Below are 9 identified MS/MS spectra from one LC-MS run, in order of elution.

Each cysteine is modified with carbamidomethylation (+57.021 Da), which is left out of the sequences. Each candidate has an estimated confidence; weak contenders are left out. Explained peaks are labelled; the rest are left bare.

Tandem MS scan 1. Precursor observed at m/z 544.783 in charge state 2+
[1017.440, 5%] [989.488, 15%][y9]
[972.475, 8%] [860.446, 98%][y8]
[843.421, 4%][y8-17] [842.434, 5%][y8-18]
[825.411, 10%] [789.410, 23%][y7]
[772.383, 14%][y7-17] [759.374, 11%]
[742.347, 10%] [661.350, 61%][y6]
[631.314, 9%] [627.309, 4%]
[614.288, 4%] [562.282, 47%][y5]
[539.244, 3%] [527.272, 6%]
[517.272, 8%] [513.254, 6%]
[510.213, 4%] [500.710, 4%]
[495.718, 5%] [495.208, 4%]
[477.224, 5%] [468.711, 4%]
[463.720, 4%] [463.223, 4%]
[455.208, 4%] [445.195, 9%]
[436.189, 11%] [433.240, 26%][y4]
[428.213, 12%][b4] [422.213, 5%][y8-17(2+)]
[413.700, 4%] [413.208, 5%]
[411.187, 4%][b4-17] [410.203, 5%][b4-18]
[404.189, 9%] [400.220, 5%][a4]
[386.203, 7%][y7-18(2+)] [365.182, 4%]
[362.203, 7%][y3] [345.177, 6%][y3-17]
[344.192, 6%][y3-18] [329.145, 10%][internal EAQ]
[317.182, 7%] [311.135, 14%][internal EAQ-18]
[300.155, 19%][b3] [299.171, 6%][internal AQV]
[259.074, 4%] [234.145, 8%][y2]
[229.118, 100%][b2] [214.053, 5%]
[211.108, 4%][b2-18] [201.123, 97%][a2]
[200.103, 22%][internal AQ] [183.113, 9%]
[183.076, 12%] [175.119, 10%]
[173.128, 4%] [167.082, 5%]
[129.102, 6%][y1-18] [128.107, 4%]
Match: VEAQVEAQSK
Confidence in the match: 99%
Other possibilities: none
Monoisotopic mass: 1087.5510 Da; Share of listed intensity explained: 74%; Neutral mass: 1087.551 Da

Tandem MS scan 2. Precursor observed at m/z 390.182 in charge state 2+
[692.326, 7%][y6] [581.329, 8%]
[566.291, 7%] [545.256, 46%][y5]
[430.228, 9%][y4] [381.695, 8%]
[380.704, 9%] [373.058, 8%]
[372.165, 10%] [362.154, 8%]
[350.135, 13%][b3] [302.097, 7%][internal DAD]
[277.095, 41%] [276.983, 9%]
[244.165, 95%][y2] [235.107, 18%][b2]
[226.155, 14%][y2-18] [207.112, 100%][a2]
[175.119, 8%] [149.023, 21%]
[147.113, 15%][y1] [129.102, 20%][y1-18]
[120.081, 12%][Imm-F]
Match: SFDADPK
Confidence in the match: 99%
Other possibilities: none
Monoisotopic mass: 778.3497 Da; Share of listed intensity explained: 72%; Neutral mass: 778.349 Da

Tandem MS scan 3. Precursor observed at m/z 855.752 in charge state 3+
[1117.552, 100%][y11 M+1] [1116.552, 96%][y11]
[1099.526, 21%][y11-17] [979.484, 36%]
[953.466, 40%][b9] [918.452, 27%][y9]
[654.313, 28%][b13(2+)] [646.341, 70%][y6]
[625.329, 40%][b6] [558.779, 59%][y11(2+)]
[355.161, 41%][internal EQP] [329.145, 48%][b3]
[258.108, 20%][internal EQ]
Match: AEQPAKAEQPAADAAPTNGTPATTEK
Confidence in the match: 90%
Other possibilities: none
Monoisotopic mass: 2564.2354 Da; Share of listed intensity explained: 94%; Neutral mass: 2564.234 Da

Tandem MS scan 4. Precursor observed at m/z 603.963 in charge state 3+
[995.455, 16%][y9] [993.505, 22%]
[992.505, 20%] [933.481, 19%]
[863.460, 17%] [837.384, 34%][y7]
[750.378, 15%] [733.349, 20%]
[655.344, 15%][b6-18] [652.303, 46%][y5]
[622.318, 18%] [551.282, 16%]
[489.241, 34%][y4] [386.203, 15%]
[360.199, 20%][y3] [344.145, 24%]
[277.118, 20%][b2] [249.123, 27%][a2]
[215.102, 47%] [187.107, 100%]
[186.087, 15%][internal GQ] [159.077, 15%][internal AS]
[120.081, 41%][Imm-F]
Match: FEPVTVAASAGQYENAR
Confidence in the match: 90%
Other possibilities: none
Monoisotopic mass: 1808.8693 Da; Share of listed intensity explained: 46%; Neutral mass: 1808.867 Da
Probable co-eluting peptide: DVELQAFEQK, charge 2, m/z 603.80; its peaks: b2 = 215.102; b3 = 344.145; y4 = 551.282; y5 = 622.318; y6 = 750.378; y7 = 863.460; y8 = 992.505

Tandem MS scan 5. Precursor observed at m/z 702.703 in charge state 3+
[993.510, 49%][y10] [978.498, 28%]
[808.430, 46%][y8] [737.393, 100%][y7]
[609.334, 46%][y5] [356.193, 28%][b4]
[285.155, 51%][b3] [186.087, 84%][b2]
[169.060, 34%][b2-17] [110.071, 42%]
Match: GQVAGQTALSTVGQAGAGLTYR
Confidence in the match: 90%
Other possibilities: none
Monoisotopic mass: 2105.0865 Da; Share of listed intensity explained: 86%; Neutral mass: 2105.087 Da

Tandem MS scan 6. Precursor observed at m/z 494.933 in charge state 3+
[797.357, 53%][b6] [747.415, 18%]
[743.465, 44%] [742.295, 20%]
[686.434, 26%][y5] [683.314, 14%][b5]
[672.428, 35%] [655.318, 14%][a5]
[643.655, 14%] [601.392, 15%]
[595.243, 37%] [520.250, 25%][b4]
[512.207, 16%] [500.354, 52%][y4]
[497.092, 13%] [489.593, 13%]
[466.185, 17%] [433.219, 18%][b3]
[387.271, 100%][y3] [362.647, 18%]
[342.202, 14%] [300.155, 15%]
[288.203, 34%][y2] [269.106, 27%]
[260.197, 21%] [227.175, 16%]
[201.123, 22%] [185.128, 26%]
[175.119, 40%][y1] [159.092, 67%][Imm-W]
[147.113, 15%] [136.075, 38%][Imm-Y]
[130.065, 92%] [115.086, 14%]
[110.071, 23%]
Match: RFESYNWLVIR
Confidence in the match: 99%
Other possibilities: none
Monoisotopic mass: 1481.7779 Da; Share of listed intensity explained: 47%; Neutral mass: 1481.777 Da
Probable co-eluting peptide: HMGWTEAADLIIK, charge 3, m/z 495.59; its peaks: y1 = 147.113; y2 = 260.197; b2 = 269.106; b4 = 512.207; y5 = 601.392; y6 = 672.428; b6 = 742.295; y7 = 743.465

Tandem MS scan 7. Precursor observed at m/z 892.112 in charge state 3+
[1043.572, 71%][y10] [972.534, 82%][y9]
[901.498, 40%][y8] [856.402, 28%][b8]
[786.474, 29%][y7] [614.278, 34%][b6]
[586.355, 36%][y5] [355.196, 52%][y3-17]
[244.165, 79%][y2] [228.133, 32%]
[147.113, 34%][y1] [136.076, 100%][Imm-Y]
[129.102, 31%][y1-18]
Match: AALDDQELQAGDYQLAADSLTLQPK
Confidence in the match: 90%
Other possibilities: none
Monoisotopic mass: 2673.3134 Da; Share of listed intensity explained: 95%; Neutral mass: 2673.314 Da

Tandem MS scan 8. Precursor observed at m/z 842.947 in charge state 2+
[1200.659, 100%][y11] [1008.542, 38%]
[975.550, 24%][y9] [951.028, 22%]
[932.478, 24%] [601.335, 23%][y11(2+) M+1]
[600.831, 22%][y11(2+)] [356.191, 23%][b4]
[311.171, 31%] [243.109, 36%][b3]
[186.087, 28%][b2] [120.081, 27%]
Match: ANGLEPQDLIATISSR
Confidence in the match: 90%
Other possibilities: none
Monoisotopic mass: 1683.8792 Da; Share of listed intensity explained: 64%; Neutral mass: 1683.879 Da

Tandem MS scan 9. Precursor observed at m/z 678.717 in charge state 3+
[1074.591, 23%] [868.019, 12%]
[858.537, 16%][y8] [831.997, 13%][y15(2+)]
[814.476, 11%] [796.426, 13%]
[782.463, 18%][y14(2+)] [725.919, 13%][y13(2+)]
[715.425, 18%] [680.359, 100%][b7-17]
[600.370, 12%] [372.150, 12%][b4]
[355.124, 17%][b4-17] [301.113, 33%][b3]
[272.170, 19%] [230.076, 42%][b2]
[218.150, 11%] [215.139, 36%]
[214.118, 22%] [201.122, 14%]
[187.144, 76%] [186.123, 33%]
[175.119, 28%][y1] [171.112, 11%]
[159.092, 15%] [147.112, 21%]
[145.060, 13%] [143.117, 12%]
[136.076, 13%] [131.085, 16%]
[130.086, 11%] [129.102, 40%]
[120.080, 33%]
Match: NDAAVLLVDHQTGLLSLVR
Confidence in the match: 90%
Other possibilities: none
Monoisotopic mass: 2033.1269 Da; Share of listed intensity explained: 38%; Neutral mass: 2033.129 Da

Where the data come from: Conditions of this sample: material: biological traces on historical clothing; extract: SDS-PAGE single band, trypsin digest. The sample was digested using trypsin. Source instrument: Orbitrap Astral.